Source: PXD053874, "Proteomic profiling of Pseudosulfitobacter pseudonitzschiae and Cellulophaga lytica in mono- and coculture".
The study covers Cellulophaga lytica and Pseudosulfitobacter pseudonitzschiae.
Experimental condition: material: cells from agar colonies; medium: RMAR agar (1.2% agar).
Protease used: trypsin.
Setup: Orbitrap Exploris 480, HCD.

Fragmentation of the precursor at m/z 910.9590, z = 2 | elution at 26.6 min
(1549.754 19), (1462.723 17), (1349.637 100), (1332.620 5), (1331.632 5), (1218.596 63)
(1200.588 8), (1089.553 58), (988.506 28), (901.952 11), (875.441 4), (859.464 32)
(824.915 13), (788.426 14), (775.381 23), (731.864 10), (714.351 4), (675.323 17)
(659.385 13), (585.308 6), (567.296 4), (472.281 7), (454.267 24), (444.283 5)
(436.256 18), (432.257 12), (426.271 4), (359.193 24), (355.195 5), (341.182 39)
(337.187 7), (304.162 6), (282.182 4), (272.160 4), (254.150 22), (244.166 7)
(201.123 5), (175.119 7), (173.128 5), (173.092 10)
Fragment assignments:
173.092 → b2
173.128 → int TV-CO
175.119 → y1
201.123 → int TV
244.166 → a3
254.150 → b3-H2O
272.160 → b3
304.162 → y2
341.182 → b4-H2O
359.193 → b4
432.257 → y3
444.283 → a5
454.267 → b5-H2O
472.281 → b5
585.308 → b6-H2O
659.385 → y5
675.323 → y11++
714.351 → b7-H2O
731.864 → y12++
775.381 → y13++
788.426 → y6
824.915 → y14++
859.464 → y7
875.441 → y15++
901.952 → prec-H2O++
988.506 → y8
1089.553 → y9
1200.588 → y10-H2O
1218.596 → y10
1331.632 → y11-H2O
1332.620 → y11-NH3
1349.637 → y11
1462.723 → y12
1549.754 → y13
Sequence: ATVSIMETEAENIKER - confident
Modified residues: none; Precursor mass error: +2.7 ppm; Intensity explained: 94%; Bonds covered: 14 of 15; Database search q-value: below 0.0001; Stretches of unproven order: N12-I13